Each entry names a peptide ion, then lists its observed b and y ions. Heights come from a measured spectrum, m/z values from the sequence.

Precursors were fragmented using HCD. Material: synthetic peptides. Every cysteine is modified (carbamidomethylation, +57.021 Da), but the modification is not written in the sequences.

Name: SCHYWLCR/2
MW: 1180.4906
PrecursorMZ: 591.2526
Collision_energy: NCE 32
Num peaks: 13
175.119 19 y1+
248.070 13 b2+
335.150 11 y2+
385.129 38 b3+
399.192 1 y5++
448.234 24 y3+
467.721 79 y6++
547.737 13 y7++
634.313 75 y4+
734.271 6 b5+
797.376 100 y5+
847.356 3 b6+
934.435 46 y6+

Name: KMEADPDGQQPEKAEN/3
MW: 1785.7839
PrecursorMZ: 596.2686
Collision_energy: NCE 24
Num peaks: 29
133.061 21 y1+
260.143 2 b2+
262.103 2 y2+
333.140 2 y3+
344.169 37 y6++
389.185 4 b3+
394.168 3 b7++
408.198 4 y7++
422.679 6 b8++
460.222 6 b4+
461.235 4 y4+
472.228 2 y8++
486.708 19 b9++
500.738 1 y9++
550.737 33 b10++
575.249 32 b5+
590.278 7 y5+
606.778 4 y11++
663.785 1 b12++
687.331 100 y6+
727.833 2 b13++
763.351 7 b14++
764.332 1 y14++
787.329 16 b7+
815.389 9 y7+
827.872 34 b15++
844.351 8 b8+
972.409 17 b9+
1100.468 9 b10+

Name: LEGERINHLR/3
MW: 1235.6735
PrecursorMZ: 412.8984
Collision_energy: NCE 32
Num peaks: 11
175.119 23 y1+
243.134 5 b2+
288.203 4 y2+
404.749 7 y6++
425.262 4 y3+
469.270 2 y7++
497.781 100 y8++
539.305 8 y4+
562.302 87 y9++
652.389 7 y5+
949.485 2 b8+

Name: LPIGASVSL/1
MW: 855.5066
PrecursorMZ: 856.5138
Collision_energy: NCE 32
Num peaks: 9
211.144 100 b2+
324.228 21 b3+
381.250 42 b4+
452.287 75 b5+
533.293 23 y6+
539.319 52 b6+
638.387 31 b7+
725.419 38 b8+
743.430 69 y8+

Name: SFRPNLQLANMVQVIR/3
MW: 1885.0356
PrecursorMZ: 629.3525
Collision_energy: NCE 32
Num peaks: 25
175.119 53 y1+
235.108 26 b2+
288.203 14 y2+
358.198 26 b6++
373.223 6 y6++
387.271 21 y3+
391.209 15 b3+
422.227 39 b7++
430.245 8 y7++
478.769 26 b8++
514.288 14 b9++
515.330 58 y4+
571.309 18 b10++
602.305 38 b5+
614.398 73 y5+
636.830 20 b11++
715.389 45 b6+
745.439 43 y6+
843.447 93 b7+
859.482 100 y7+
930.519 56 y8+
956.531 25 b8+
1027.568 18 b9+
1043.603 24 y9+
1141.611 11 b10+

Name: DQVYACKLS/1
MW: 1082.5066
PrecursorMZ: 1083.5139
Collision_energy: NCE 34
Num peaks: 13
244.093 100 b2+
343.161 92 b3+
347.229 23 y3+
506.225 26 b4+
507.260 25 y4+
577.262 22 b5+
578.297 14 y5+
737.292 7 b6+
741.360 10 y6+
840.428 1 y7+
865.387 3 b7+
968.487 8 y8+
978.471 28 b8+

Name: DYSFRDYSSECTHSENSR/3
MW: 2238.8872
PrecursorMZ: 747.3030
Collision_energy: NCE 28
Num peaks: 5
365.167 50 y6++
495.707 50 y8++
592.269 100 y5+
729.327 75 y6+
824.820 25 b13++

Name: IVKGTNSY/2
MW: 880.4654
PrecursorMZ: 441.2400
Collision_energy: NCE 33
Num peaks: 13
182.081 94 y1+
213.160 22 b2+
269.113 34 y2+
341.255 2 b3+
383.156 3 y3+
398.276 4 b4+
484.204 2 y4+
499.324 5 b5+
541.225 4 y5+
613.367 17 b6+
669.320 100 y6+
700.399 8 b7+
768.389 46 y7+

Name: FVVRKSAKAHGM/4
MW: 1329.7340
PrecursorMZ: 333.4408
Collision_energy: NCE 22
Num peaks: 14
150.058 7 y1+
207.080 8 y2+
247.144 4 b2+
329.184 3 y9+++
344.139 1 y3+
346.213 4 b3+
351.174 2 y7++
362.206 69 y10+++
375.561 4 b10+++
394.568 4 b11+++
395.229 100 y11+++
415.176 3 y4+
493.272 2 y9++
542.806 4 y10++

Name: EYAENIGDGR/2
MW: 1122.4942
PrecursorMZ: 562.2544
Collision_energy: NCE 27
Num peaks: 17
175.119 2 y1+
232.140 32 y2+
293.113 20 b2+
347.167 8 y3+
364.150 7 b3+
380.683 2 y7++
404.189 100 y4+
416.201 4 y8++
493.193 2 b4+
497.733 4 y9++
517.273 32 y5+
607.236 2 b5+
631.316 59 y6+
720.320 3 b6+
760.358 33 y7+
831.396 61 y8+
994.459 1 y9+

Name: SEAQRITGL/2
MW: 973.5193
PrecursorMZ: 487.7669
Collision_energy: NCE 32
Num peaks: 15
132.102 11 y1+
189.123 19 y2+
217.082 42 b2+
286.643 3 b5++
288.119 4 b3+
290.171 6 y3+
379.730 1 y7++
559.356 14 y5+
572.279 16 b5+
685.363 8 b6+
687.415 23 y6+
758.452 100 y7+
786.410 10 b7+
843.432 7 b8+
887.495 3 y8+